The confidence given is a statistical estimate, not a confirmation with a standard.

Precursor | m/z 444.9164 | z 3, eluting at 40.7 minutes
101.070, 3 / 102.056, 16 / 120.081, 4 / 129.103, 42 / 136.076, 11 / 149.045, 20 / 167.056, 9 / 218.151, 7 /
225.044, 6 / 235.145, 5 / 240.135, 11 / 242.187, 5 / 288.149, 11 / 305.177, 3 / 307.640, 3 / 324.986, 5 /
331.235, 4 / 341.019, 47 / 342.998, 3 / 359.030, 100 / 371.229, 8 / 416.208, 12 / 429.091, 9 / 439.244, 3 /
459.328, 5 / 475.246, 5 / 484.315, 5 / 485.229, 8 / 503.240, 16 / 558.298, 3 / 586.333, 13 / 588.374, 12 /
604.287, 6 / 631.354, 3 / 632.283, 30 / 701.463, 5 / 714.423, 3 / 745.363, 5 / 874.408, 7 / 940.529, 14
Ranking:
1. RMQSEIEKLKA (very high, 99%)
Precursor error: +3.2 ppm; Share of listed intensity explained: 36%; Backbone bonds with an ion: 8 of 10; Protein: Neuron navigator 2 (NAV2, Q8IVL1); Protein positions: 1941-1951; Protein's organism: Homo sapiens; Precursor neutral mass: 1331.727 Da; Residues whose order the peaks leave open: R1-M2, K10-A11
Assignments:
* 101.070 = imm. Q
* 102.056 = imm. E
* 218.151 = y2
* 288.149 = b2
* 307.640 = b5-H2O^2
* 331.235 = y3
* 371.229 = internal-IEK
* 416.208 = b3
* 439.244 = precursor-NH3^3
* 459.328 = y4
* 475.246 = a4
* 484.315 = internal-IEKL
* 485.229 = b4-H2O
* 503.240 = b4
* 558.298 = b9^2
* 588.374 = y5
* 604.287 = a5
* 632.283 = b5
* 701.463 = y6
* 745.363 = b6
* 874.408 = b7

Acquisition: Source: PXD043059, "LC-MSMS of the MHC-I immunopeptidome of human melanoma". Biological source: Homo sapiens. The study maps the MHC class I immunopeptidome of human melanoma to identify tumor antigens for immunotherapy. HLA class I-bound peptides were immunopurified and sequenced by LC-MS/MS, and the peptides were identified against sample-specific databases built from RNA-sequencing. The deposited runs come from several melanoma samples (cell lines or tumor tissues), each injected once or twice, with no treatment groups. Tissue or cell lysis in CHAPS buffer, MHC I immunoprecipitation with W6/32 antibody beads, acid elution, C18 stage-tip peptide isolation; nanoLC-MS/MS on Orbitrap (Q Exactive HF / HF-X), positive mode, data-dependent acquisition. Conditions of this sample: extract: MHC class I immunoprecipitated peptides. Measurement was carried out with no protease digestion.